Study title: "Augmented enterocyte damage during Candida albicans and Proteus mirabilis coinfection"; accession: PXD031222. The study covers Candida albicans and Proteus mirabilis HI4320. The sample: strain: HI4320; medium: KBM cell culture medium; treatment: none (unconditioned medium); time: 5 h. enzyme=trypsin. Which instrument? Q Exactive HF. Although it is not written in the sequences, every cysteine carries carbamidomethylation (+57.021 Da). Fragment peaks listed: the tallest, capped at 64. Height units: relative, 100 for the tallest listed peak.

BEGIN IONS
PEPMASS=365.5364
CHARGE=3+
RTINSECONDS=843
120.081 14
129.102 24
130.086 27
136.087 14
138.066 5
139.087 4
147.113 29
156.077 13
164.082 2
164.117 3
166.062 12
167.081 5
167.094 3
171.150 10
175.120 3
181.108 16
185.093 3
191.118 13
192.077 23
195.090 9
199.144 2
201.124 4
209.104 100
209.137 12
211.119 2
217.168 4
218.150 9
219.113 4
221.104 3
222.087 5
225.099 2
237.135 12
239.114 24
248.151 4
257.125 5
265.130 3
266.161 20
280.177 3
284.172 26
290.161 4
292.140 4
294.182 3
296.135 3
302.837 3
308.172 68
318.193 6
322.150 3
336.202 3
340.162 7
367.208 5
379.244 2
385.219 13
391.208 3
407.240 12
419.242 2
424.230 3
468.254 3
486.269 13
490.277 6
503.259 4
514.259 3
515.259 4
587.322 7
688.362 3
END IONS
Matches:
1. AHVVTTTTHK, probability 99%
Mods: none | Calculated monoisotopic mass: 1093.5880 Da | Bonds covered: 7 of 9 | Protein: Serine hydroxymethyltransferase (glyA, B4EZV5) | Residues: 220-229 | Protein's organism: Proteus mirabilis | Measured neutral mass: 1093.587 Da | Cleavage: one end was not made by the enzyme | Order not fixed by the main ion series: A1-H2
Fragment matches: 209.104 b_2, 308.172 b_3, 147.113 y_1, 130.086 y_1-17, 284.172 y_2, 239.114 int(TH), 129.102 y_1-18, 266.161 y_2-18, 181.108 a_2, 385.219 y_3, 486.269 y_4, 407.240 b_4, 237.135 int(HV), 171.150 int(VV-28), 340.162 int(TTH), 490.277 b_5-18, 367.208 y_3-18, 290.161 b_3-18, 201.124 int(VT), 336.202 int(HVV), 322.150 int(TTH-18), 688.362 y_6, 468.254 y_4-18, 221.104 int(TH-18), 280.177 a_3, 199.144 int(VV), 379.244 a_4, 211.119 int(TH-28)